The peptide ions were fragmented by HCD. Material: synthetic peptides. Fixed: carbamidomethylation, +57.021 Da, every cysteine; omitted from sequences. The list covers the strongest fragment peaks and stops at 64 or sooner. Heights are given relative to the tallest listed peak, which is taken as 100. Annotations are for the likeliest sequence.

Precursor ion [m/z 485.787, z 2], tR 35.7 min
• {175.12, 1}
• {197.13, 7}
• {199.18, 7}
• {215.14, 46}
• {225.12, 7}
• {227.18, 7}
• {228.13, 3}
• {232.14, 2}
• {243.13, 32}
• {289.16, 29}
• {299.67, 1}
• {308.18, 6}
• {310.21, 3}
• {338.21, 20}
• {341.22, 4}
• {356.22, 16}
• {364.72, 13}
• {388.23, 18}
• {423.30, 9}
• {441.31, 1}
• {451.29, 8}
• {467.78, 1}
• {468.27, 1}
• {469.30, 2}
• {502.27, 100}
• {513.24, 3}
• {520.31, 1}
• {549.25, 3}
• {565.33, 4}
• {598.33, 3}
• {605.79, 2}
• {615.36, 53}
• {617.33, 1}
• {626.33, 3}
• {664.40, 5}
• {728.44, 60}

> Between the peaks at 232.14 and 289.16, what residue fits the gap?
A gap of 57.02 fits glycine (G), residue mass 57.02.

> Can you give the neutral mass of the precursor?
Neutral mass = 2 × (m/z − 1.00728) = 969.559 Da.

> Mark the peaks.
175.12 [y1+ +R], 232.14 [y2+ +G], 289.16 [y3+ +G], 388.23 [y4+ +V], 502.27 [y5+ +N], 615.36 [y6+ +I], 308.18 [y6++], 728.44 [y7+ +L], 364.72 [y7++], 243.13 [b2+ +EI], 356.22 [b3+ +L], 469.30 [b4+ +I], 598.33 [y6-NH3+], 299.67 [y6-NH3++], 225.12 [b2-H2O+], 338.21 [b3-H2O+], 451.29 [b4-H2O+], 565.33 [b5-H2O+], 664.40 [b6-H2O+], 215.14 [a2+], 441.31 [a4+], 199.18 [int IL-CO], 227.18 [int IL], 228.13 [int IN], 341.22 [int LIN]

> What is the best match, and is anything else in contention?
  EILINVGGR (confident, 99%)

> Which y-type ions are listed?
y1, y2, y3, y4, y5, y6 and y7.

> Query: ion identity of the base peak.
m/z: 502.27 | Ion: y5+ | Description: the last 5 residues (NVGGR), charge 1+

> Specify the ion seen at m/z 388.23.
The m/z 388.23 peak is y4+, meaning the last 4 residues (VGGR), charge 1+.

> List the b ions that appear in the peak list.
b2, b3 and b4.